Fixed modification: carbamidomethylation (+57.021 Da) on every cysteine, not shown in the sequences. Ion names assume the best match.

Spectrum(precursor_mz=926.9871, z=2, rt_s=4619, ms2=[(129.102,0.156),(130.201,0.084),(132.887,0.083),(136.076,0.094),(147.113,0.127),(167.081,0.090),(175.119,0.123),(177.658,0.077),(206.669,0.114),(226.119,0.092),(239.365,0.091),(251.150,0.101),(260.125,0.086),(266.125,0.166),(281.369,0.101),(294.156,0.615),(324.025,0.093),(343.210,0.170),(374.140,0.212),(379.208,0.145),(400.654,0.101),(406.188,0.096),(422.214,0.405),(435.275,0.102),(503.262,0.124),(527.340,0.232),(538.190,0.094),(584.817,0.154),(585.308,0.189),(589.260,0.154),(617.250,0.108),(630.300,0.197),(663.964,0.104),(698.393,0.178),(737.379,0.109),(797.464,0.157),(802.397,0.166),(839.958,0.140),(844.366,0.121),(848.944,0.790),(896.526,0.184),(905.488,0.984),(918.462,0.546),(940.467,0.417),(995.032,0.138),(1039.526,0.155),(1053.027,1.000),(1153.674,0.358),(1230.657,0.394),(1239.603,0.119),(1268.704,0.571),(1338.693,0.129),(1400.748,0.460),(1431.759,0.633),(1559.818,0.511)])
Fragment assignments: 175.119: y1 +R, 343.210: y3 +PA, 585.308: y5 +QN, 698.393: y6 +I, 797.464: y7 +V, 896.526: y8 +V, 1153.674: y11 +GSI, 1268.704: y12 +D, 1431.759: y13 +Y, 1559.818: y14 +Q, 848.944: y15 2+ +H, 294.156: b2 +[Carbamyl]-LH, 422.214: b3 +Q, 844.366: b7, 129.102: a1, 918.462: parent-NH3 2+, 266.125: int. HQ, 136.076: Imm-Y
Rank 1: [Carbamyl]-LHQYDGSIVVIQNPAR
P(correct): 0.99
Theoretical neutral mass: 1851.9591 Da | Explained intensity: 45% | Cleavages seen: 12 of 15

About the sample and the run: Organism(s): Homo sapiens. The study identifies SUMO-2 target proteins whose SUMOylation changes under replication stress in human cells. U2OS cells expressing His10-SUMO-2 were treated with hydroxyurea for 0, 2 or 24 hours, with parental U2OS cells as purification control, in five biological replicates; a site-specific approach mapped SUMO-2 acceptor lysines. Sample conditions: strain: U2OS; extract: His10-SUMO-2 conjugate purification (denaturing). The proteins underwent trypsin digestion. MS/MS fragmentation: HCD.